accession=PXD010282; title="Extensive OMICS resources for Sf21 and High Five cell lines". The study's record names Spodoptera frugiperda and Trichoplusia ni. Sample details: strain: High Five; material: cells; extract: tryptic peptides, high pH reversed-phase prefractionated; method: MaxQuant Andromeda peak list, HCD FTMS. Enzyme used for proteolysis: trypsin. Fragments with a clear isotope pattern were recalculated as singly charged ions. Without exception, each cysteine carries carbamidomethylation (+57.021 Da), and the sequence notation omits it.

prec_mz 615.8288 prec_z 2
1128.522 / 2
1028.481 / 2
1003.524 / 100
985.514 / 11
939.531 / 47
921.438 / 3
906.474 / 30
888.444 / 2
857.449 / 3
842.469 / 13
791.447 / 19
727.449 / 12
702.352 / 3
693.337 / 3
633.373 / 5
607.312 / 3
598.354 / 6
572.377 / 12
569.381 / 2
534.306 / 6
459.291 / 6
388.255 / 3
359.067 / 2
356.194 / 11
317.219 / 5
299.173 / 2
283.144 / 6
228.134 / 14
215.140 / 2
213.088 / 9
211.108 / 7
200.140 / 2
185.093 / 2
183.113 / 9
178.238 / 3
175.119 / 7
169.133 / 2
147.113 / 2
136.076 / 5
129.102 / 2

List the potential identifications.
LNPDGTVM[Oxidation]VIR
How sure: 99%

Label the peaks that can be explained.
m/z 175.12: y1
m/z 534.31: y4
m/z 633.37: y5
m/z 791.45: y7
m/z 906.47: y8
m/z 1003.52: y9
m/z 228.13: b2
m/z 727.45: y7-64
m/z 842.47: y8-64
m/z 939.53: y9-64
m/z 985.51: y9-18
m/z 211.11: b2-17
m/z 200.14: a2
m/z 607.31: parent-17^2+
m/z 185.09: PD-28 internal
m/z 213.09: PD internal

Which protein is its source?
SFRICE_024929 (SFRICE_024929, A0A2H1W0N5, Spodoptera frugiperda), residues 184 to 194 (other genes whose proteins hold it: 2).

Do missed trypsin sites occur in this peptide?
No missed cleavages.